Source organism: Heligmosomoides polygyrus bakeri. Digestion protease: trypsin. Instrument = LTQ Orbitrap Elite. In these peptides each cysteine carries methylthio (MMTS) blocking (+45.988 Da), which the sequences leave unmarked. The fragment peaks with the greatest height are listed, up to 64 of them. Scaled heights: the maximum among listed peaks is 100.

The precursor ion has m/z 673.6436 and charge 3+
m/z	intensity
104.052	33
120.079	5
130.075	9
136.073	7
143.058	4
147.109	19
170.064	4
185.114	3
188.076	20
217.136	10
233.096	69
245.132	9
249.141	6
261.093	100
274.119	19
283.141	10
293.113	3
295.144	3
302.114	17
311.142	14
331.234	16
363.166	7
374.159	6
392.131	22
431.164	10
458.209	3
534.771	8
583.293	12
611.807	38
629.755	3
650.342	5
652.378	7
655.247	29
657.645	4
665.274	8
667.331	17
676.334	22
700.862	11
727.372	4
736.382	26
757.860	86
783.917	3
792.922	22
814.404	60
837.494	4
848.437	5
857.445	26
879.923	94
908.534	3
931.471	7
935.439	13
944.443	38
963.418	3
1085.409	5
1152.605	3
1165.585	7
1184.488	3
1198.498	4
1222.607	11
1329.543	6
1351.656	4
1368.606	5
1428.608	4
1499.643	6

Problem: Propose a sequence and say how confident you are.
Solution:
* MEMLYEGPHDDEAAVAIK (prob. 99%)

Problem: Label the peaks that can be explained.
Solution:
b2	261.09
y16^2	879.92
y14^2	757.86
a2	233.10
y15^2	814.40
y12^2	611.81
y17^2	944.44
Imm-M	104.05
b3	392.13
y13^2	676.33
y3	331.23
y17-H2O^2	935.44
y11^2	583.29
y12	1222.61
ML-CO internal	217.14
ML internal	245.13
y10^2	534.77
y9	931.47
y11	1165.59
y13	1351.66
YE internal	293.11
Further peaks fit a co-eluting peptide: DWEIATFDEAGKPAHTVK [z=3] - b2 302.11, y6 652.38, y8 837.49, y9 908.53, y11 1152.61